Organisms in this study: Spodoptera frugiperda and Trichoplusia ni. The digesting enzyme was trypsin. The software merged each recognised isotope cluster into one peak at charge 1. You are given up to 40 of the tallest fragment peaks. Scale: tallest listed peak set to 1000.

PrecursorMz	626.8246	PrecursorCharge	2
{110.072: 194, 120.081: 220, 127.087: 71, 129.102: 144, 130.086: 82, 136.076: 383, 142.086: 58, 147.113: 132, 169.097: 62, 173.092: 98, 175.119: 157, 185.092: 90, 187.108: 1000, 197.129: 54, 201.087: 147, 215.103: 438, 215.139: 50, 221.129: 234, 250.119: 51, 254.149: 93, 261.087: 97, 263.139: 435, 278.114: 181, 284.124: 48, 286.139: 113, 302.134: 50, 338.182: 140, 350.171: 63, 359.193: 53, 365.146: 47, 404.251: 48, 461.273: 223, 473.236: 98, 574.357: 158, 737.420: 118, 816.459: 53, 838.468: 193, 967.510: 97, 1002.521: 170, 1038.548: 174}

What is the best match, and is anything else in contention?
DVAETYLGGTVK (prob. 99%)

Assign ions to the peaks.
m/z 147.11: y1
m/z 404.25: y4
m/z 461.27: y5
m/z 574.36: y6
m/z 737.42: y7
m/z 838.47: y8
m/z 967.51: y9
m/z 1038.55: y10
m/z 215.10: b2
m/z 286.14: b3
m/z 129.10: y1-18
m/z 130.09: y1-17
m/z 187.11: a2
m/z 173.09: internal AE-28
m/z 201.09: internal AE
m/z 284.12: internal AET-18
m/z 302.13: internal AET
m/z 136.08: immonium Y

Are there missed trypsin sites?
None.